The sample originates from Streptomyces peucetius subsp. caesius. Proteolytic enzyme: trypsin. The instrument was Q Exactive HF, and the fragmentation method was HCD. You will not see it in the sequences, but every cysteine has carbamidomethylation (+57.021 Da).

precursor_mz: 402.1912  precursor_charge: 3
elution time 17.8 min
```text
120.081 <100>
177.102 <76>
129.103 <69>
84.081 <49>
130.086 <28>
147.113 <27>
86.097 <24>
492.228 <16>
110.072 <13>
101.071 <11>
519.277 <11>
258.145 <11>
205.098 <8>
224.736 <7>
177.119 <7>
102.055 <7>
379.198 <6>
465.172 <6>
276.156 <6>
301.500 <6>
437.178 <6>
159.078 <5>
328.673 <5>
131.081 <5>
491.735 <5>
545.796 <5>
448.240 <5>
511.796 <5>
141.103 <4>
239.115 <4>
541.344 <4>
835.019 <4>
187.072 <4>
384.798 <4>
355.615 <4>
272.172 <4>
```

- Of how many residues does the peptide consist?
  The peptide is 11 residues long.

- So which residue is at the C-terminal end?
  Lysine (K)

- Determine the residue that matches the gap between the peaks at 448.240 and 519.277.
  The interval measures 71.037 and matches alanine (A), residue mass 71.037.

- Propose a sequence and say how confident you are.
  GFQDTHATAEK
Est. probability: 0.99

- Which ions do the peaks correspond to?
  147.113 is y1, 276.156 is y2, 448.240 is y4, 519.277 is y5, 328.673 is y6^2, 379.198 is y7^2, 205.098 is b2, 129.103 is y1-H2O, 130.086 is y1-NH3, 258.145 is y2-H2O, 491.735 is y9-H2O^2, 492.228 is y9-NH3^2, 177.102 is a2, 239.115 is internal TH, 84.081 is immonium K-NH3, 101.071 is immonium Q, 102.055 is immonium E, 110.072 is immonium H, 120.081 is immonium F

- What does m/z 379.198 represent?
  Assignment for m/z 379.198: y7^2, i.e. the last 7 residues (THATAEK), charge 2+.

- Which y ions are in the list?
  y1, y2, y4, y5, y6 and y7.

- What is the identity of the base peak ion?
  Peak at m/z 120.081, assigned immonium F: the immonium ion of phenylalanine.